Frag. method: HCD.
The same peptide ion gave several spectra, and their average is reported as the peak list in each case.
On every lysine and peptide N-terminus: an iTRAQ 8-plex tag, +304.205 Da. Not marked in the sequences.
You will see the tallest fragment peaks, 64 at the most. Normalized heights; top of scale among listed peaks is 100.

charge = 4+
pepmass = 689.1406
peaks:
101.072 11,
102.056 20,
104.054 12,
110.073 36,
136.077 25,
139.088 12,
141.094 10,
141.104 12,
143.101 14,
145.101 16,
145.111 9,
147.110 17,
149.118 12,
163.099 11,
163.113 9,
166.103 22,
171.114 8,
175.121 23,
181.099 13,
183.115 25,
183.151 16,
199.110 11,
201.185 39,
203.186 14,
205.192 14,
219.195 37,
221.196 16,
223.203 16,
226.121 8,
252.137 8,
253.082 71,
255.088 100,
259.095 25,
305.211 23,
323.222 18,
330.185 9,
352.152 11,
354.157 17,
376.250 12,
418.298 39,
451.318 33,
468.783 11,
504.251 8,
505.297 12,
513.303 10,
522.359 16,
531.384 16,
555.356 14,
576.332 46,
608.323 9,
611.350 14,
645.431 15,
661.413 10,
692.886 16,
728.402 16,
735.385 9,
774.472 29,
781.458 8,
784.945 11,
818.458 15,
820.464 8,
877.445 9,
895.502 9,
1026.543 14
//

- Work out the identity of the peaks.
  y1 (175.121), y5 (504.251), y6++ (468.783), y9++ (611.350), y10++ (692.886), y11++ (728.402), y12++ (784.945), y13++ (820.464), b1 (418.298), b2 (531.384), b3 (645.431), b4 (774.472), immonium E (102.056), immonium Y (136.077), tag ion (305.211)

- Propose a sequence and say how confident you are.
  IINEPTAAALAYGLDKGTGNR
Probability correct: 99%

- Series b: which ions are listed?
  b1, b2, b3 and b4.

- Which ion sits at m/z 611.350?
  Assignment for m/z 611.350: y9++, i.e. the last 9 residues (GLDKGTGNR), charge 2+.